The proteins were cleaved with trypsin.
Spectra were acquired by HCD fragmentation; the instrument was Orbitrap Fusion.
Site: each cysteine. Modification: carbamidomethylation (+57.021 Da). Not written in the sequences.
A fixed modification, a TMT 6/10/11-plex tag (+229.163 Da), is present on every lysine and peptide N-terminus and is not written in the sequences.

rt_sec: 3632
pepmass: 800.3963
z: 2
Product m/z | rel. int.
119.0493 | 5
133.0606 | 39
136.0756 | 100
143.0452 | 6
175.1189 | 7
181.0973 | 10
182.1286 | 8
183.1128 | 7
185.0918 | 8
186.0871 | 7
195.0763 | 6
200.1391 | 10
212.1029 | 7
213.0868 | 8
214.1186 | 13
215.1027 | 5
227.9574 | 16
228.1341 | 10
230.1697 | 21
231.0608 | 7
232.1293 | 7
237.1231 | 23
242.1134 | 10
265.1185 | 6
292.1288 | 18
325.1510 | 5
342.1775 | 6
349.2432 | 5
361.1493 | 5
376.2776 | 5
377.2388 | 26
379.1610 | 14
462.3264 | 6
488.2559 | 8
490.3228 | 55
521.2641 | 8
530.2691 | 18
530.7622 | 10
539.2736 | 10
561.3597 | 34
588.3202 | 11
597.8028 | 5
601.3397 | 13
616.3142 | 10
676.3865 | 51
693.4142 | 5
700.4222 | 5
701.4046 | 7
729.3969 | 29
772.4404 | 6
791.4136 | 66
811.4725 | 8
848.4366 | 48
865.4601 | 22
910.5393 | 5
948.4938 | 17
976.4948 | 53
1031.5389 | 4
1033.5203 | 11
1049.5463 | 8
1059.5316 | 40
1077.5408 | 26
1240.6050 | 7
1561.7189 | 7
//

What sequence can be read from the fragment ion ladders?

Precursor m/z 800.3963, charge 2+, neutral mass 1598.778 Da.

b-ion series, N-terminus onward, starting at 1.007 (a proton):
b1 377.2388: +376.2315 = F with the terminal +229.16
b2 490.3228: +113.0840 = L/I
b3 561.3597: +71.0369 = A
b4 676.3865: +115.0268 = D
b5 791.4136: +115.0271 = D
b6 848.4366: +57.0230 = G
b7 976.4948: +128.0582 = Q
b8 1077.5408: +101.0460 = T
b9 1240.6050: +163.0642 = Y
MH+ minus water minus the last b ion: 341.17 = a stretch that the mass alone does not identify

The steps fix FLADDGQTY<341.17>, where a mass stands for residues that they leave open. Read L as L or I.

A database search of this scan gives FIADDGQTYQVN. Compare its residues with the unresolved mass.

QVN accounts for the 341.17 gap (calc. 341.170).
Total: 1598.778 Da calculated, 1598.778 Da from the precursor.

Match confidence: 99%
Assignments:
m/z 133.0606: y1
m/z 136.0756: imm. Y
m/z 186.0871: int(GQ)
m/z 200.1391: int(QV-28)
m/z 214.1186: y2-18
m/z 215.1027: y2-17
m/z 228.1341: int(QV)
m/z 230.1697: tag ion
m/z 231.0608: int(DD)
m/z 232.1293: y2
m/z 237.1231: int(TY-28)
m/z 265.1185: int(TY)
m/z 292.1288: int(YQ)
m/z 342.1775: y3-18
m/z 349.2432: a1
m/z 377.2388: b1
m/z 462.3264: a2
m/z 490.3228: b2
m/z 561.3597: b3
m/z 676.3865: b4
m/z 791.4136: b5
m/z 848.4366: b6
m/z 948.4938: a7
m/z 976.4948: b7
m/z 1049.5463: a8
m/z 1059.5316: b8-18
m/z 1077.5408: b8
m/z 1240.6050: b9